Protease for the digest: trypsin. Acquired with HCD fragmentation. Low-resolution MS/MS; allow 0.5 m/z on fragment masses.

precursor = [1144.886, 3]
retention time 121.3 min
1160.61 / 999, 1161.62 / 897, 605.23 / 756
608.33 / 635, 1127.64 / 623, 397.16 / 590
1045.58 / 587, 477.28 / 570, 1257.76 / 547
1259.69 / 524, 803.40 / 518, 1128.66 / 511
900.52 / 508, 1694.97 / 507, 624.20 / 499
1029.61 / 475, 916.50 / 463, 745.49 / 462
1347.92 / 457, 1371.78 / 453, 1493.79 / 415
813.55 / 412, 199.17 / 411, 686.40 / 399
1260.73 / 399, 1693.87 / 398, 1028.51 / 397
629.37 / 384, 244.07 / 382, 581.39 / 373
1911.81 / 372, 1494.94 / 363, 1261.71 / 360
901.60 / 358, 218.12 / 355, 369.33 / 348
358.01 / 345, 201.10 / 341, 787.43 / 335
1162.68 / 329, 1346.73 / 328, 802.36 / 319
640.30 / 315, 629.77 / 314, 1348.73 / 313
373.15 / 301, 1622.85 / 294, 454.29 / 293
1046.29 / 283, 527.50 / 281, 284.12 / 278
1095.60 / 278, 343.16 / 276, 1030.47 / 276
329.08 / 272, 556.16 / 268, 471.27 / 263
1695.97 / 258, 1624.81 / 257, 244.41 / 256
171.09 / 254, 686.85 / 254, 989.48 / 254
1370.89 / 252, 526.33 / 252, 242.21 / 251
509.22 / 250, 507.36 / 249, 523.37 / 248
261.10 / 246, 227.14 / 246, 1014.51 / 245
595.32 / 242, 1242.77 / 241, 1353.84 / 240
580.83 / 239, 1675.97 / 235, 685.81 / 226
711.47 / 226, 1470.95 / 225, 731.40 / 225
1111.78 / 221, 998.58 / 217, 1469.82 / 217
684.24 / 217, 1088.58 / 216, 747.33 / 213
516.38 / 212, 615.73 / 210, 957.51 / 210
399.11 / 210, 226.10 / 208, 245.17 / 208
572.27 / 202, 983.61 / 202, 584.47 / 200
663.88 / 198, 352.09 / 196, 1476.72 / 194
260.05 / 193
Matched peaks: 244.07 b2 +KD, 171.09 b3++ +P, 640.30 b6 +EGL, 787.43 b7 +F, 900.52 b8 +L, 1028.51 b9 +Q, 572.27 b10++ +D, 1257.76 b11 +N, 629.37 b11++, 1370.89 b12 +I, 685.81 b12++, 1469.82 b13 +V, 343.16 y3-NH3, 998.58 y10-NH3, 226.10 b2-H2O, 227.14 b2-NH3, 509.22 b5-H2O, 901.60 b8 iso1, 1470.95 b13 iso1
Top candidate: KDPEGLFLQDNIVAE[Carbamidomethyl]FSVDENGHMSATAKGR 15%; else KDPEGLFLQDNIVAEFSVDENGHMSATAK[Carbamidomethyl]GR 5%; else KDPEGLFLQDNIVAEFSVD[Carbamidomethyl]ENGHMSATAKGR 5%; else something unlisted 75%
The site of the modification is ambiguous.